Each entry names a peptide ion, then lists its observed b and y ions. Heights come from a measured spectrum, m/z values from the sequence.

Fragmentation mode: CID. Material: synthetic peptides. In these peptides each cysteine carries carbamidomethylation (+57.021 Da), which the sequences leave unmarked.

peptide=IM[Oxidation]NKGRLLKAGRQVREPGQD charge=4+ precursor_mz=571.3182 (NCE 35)
239.467 1 b6+++
252.136 1 b4++
261.127 2 b2
262.103 1 y2
277.162 1 b7+++
314.857 1 b8+++
319.125 1 y3
351.164 1 y6++
357.555 1 b9+++
358.697 2 b6++
362.188 1 y9+++
375.170 1 b3
381.195 1 y10+++
381.234 1 b10+++
400.241 1 b11+++
400.698 1 y7++
415.239 2 b7++
416.178 4 y4
447.573 1 y12+++
452.275 2 b12+++
464.728 1 y8++
471.781 3 b8++
485.267 1 y13+++
503.265 2 b4
522.962 4 y14+++
535.829 2 b9++
542.778 36 y9++
560.286 2 b5
571.289 1 y10++
574.996 1 y15+++
580.018 1 b15+++
594.003 15 y16+++
599.858 1 b11++
606.808 6 y11++
623.032 10 b16+++
636.701 8 y17+++
655.383 4 b17+++
670.855 10 y12++
674.715 100 y18+++
701.321 1 y6
716.387 1 b6
723.727 41 y19+++
727.397 6 y13++
741.938 1 b13++
783.939 5 y14++
791.472 1 b14++
800.390 1 y7
829.471 2 b7
869.523 1 b15++
890.500 1 y16++
928.448 1 y8
942.555 1 b8
954.548 1 y17++
1070.650 1 b9

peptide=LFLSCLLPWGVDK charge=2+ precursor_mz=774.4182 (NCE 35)
261.160 5 b2
262.140 4 y2
361.208 2 y3
374.244 3 b3
418.230 5 y4
461.276 3 b4
464.269 1 y8++
544.284 1 y9++
587.800 3 y10++
604.309 3 y5
621.307 5 b5
644.342 12 y11++
701.362 100 y6
717.876 3 y12++
734.391 19 b6
814.446 25 y7
847.475 41 b7
927.530 13 y8
944.527 2 b8
1087.560 11 y9
1130.607 5 b9
1174.593 22 y10
1187.628 1 b10
1286.697 8 b11
1287.677 12 y11
1401.724 2 b12
1434.745 1 y12

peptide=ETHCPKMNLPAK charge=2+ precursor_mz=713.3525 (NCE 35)
218.150 2 y2
315.203 31 y3
337.189 1 y6++
368.156 8 b3
377.171 1 b6++
401.236 2 y7++
428.287 5 y4
528.187 20 b4
529.778 16 y9++
542.330 5 y5
556.255 3 b9++
598.307 77 y10++
604.781 6 b10++
625.240 2 b5
640.300 23 b11++
648.831 30 y11++
673.370 25 y6
753.335 3 b6
801.465 4 y7
884.375 2 b7
898.518 100 y8
998.418 7 b8
1058.549 36 y9
1111.502 37 b9
1195.607 2 y10
1208.555 1 b10
1279.592 7 b11
1296.655 2 y11

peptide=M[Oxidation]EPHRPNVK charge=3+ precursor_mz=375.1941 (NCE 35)
147.113 3 y1
229.142 3 y4++
246.181 2 y2
277.085 14 b2
307.193 5 y5++
334.153 6 b5++
360.224 13 y3
375.722 1 y6++
382.679 2 b6++
424.248 100 y7++
439.701 4 b7++
457.277 10 y4
488.770 4 y8++
489.235 7 b8++
511.197 2 b4
613.378 1 y5
667.298 1 b5
750.437 1 y6
764.351 1 b6

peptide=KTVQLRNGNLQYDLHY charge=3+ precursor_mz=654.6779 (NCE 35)
229.142 1 b4++
230.150 1 b2
274.129 2 y4++
319.140 10 y2
329.218 3 b3
419.690 2 y6++
420.756 2 b7++
432.224 26 y3
449.267 6 b8++
457.277 3 b4
476.232 1 y7++
506.288 12 b9++
533.254 4 y8++
547.251 7 y4
561.764 12 y9++
570.361 8 b5
618.786 13 y10++
696.836 7 y11++
708.391 3 b12++
710.314 6 y5
726.462 4 b6
753.378 7 y12++
765.905 100 b13++
817.408 11 y13++
822.447 62 b14++
838.373 4 y6
840.505 2 b7
866.942 29 y14++
890.976 34 b15++
897.526 3 b8
917.466 68 y15++
951.457 4 y7
1011.569 7 b9
1065.500 1 y8
1122.521 3 y9
1124.653 3 b10
1505.750 1 y12
1530.802 1 b13

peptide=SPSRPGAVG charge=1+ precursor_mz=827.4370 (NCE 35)
246.145 1 y3
272.124 6 b3
400.219 93 y5
428.225 100 b4
525.278 2 b5
556.320 39 y6
582.299 9 b6
643.352 55 y7
653.337 20 b7
740.405 13 y8
752.405 67 b8

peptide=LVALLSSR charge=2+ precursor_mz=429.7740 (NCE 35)
175.119 1 y1
213.160 33 b2
262.151 5 y2
284.197 12 b3
288.179 1 y5++
323.698 2 y6++
349.183 26 y3
373.232 1 y7++
397.281 17 b4
462.267 34 y4
510.365 16 b5
575.351 15 y5
597.397 3 b6
646.388 100 y6
684.429 1 b7
745.457 2 y7

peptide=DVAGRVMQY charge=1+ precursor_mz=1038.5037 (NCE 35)
310.140 1 y2
343.161 1 b4
441.180 1 y3
499.262 6 b5
540.249 1 y4
598.331 2 b6
696.350 2 y5
729.371 3 b7
753.371 2 y6
824.408 4 y7
857.430 20 b8
923.477 100 y8

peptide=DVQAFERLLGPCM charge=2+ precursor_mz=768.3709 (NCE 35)
310.089 4 y2
343.161 1 b3
407.142 16 y3
414.198 1 b4
464.163 58 y4
480.251 1 b8++
488.241 1 y8++
561.267 1 b5
565.304 1 b10++
577.247 7 y5
597.294 1 y10++
613.830 1 b11++
661.323 2 y11++
690.309 3 b6
690.331 3 y6
693.845 5 b12++
710.857 1 y12++
846.410 4 b7
846.432 4 y7
959.495 8 b8
975.475 2 y8
1072.579 100 b9
1122.543 1 y9
1129.600 26 b10
1193.581 1 y10
1226.653 1 b11
1321.639 1 y11
1386.683 1 b12

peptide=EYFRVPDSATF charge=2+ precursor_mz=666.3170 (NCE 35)
267.134 24 y2
293.113 4 b2
338.171 2 y3
348.179 1 b5++
425.203 2 y4
440.182 2 b3
446.730 1 y8++
454.219 5 b7++
520.264 4 y9++
533.254 14 b9++
540.230 3 y5
583.777 100 b10++
596.283 14 b4
601.796 6 y10++
637.283 80 y6
695.351 50 b5
736.351 12 y7
792.404 2 b6
892.452 8 y8
907.431 8 b7
994.463 5 b8
1039.521 9 y9
1065.500 34 b9
1166.548 8 b10
1202.584 1 y10

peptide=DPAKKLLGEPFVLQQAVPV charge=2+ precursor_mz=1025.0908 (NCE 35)
314.207 1 y3
385.245 1 y4
412.219 1 b4
513.303 1 y5
525.303 1 b10++
540.314 4 b5
641.362 1 y6
648.372 1 b12++
653.398 2 b6
754.446 2 y7
766.482 7 b7
768.943 4 b14++
819.485 2 y15++
823.504 4 b8
832.972 2 b15++
853.514 3 y8
868.491 7 b16++
883.532 12 y16++
918.025 100 b17++
952.546 16 b9
966.551 14 b18++
967.577 37 y18++
1000.583 1 y9
1049.599 1 b10
1097.635 4 y10
1196.667 2 b11
1226.678 1 y11
1283.699 2 y12
1295.736 6 b12
1396.783 1 y13
1408.820 2 b13
1509.868 1 y14
1536.878 2 b14
1637.963 1 y15
1664.937 1 b15
1735.974 1 b16
1766.057 1 y16
1835.043 2 b17
1837.095 1 y17
1934.147 1 y18

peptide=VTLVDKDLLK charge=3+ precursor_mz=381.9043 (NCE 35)
147.113 1 y1
187.144 1 y3++
201.123 16 b2
244.658 1 y4++
260.197 1 y2
308.705 3 y5++
314.207 1 b3
328.703 1 b6++
366.219 3 y6++
373.281 4 y3
386.216 1 b7++
413.276 1 b4
415.753 10 y7++
442.758 1 b8++
472.295 100 y8++
488.308 3 y4
499.300 1 b9++
522.819 78 y9++
528.303 43 b5
616.403 1 y5
656.398 1 b6
731.430 3 y6
771.425 1 b7
830.498 1 y7
884.509 1 b8

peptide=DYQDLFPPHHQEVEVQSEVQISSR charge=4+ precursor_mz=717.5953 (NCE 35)
262.151 8 y2
279.098 3 b2
295.666 11 y5++
345.201 10 y6++
349.183 27 y3
407.156 3 b3
409.722 5 y7++
453.238 4 y8++
460.211 5 b11+++
462.267 39 y4
503.225 4 b12+++
517.267 3 y9++
522.183 12 b4
536.248 9 b13+++
557.254 6 b9++
579.262 8 b14+++
585.627 25 y15+++
590.326 64 y5
612.285 20 b15+++
625.783 39 b10++
631.313 10 y16+++
631.323 10 y11++
635.267 11 b5
654.971 40 b16+++
663.664 17 y17+++
680.857 23 y12++
689.394 56 y6
726.996 3 b18+++
745.038 4 y19+++
754.334 12 b12++
760.019 54 b19+++
782.336 13 b6
782.733 13 y20+++
802.705 45 b20+++
809.408 3 y14++
818.437 12 y7
840.399 76 b21+++
863.761 11 y22+++
868.389 9 b14++
869.410 52 b22+++
877.937 8 y15++
879.388 12 b7
898.421 9 b23+++
905.469 17 y8
917.923 24 b15++
918.116 24 y23+++
946.466 7 y16++
976.441 18 b8
981.953 46 b16++
1025.469 7 b17++
1033.527 9 y9
1043.519 4 y18++
1089.990 100 b18++
1132.596 3 y10
1139.524 19 b19++
1173.595 2 y20++
1203.553 20 b20++
1250.559 3 b10
1261.638 2 y11
1303.612 1 b22++
1347.128 1 b23++
1360.707 1 y12
1834.839 1 b15

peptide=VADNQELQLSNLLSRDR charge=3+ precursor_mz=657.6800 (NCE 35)
267.143 1 y4++
286.140 1 b3
290.146 1 y2
380.227 1 y6++
400.183 1 b4
437.249 1 y7++
446.247 1 y3
480.765 2 y8++
528.241 1 b5
533.279 1 y4
537.307 4 y9++
601.336 12 y10++
646.363 5 y5
657.878 1 y11++
722.399 25 y12++
759.447 1 y6
770.368 1 b7
786.429 12 y13++
841.447 1 b15++
843.450 19 y14++
873.490 1 y7
898.961 2 b16++
900.964 100 y15++
960.522 1 y8
1011.511 1 b9
1073.606 1 y9
1098.543 1 b10
1201.665 1 y10
1212.585 1 b11
1325.670 1 b12
1438.754 1 b13
1525.786 1 b14
1681.887 1 b15